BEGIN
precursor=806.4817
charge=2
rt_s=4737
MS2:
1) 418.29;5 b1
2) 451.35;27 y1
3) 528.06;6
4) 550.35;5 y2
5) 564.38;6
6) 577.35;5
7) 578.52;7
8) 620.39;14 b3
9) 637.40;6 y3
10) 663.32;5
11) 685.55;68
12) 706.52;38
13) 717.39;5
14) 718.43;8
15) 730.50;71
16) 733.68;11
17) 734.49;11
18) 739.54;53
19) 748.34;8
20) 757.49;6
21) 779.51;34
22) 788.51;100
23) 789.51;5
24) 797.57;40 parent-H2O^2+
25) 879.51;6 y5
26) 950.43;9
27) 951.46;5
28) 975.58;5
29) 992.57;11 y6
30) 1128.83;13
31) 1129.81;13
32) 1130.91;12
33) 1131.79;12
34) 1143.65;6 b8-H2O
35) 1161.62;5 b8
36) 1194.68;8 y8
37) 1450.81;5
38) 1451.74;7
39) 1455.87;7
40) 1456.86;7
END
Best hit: (tmtpro)-LSDINQSVK(tmtpro)
Estimated confidence: 99%
Mods: a TMTpro tag on the N-terminus and a TMTpro tag on K9; Molecular formula: C58[13C]14H124N14[15N]4O22; Theoretical neutral mass: 1610.9489 Da; Precursor mass error: -0.0 ppm; Intensity explained: 20%; Bonds covered: 6 of 8; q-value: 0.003; Protein: Phenylalanine--tRNA ligase, mitochondrial (Fars2, Q6AYQ3); Position in protein: 345-353; Residues whose order the peaks leave open: S2-D3, N5-Q6

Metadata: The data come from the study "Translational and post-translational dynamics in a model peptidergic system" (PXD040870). Species of origin: Rattus norvegicus. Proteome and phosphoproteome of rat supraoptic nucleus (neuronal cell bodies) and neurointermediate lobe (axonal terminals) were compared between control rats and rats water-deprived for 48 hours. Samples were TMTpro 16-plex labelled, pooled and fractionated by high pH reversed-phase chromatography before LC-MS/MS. Sample details: strain: Sprague Dawley; material: supraoptic nucleus (neuronal cell bodies); group: treatments mixed within TMT plex: control and 48 h water deprivation; fraction: 12. Digest: trypsin. Data were collected with CID fragmentation on Orbitrap Fusion Lumos. Fragment m/z values are accurate only to about 0.5.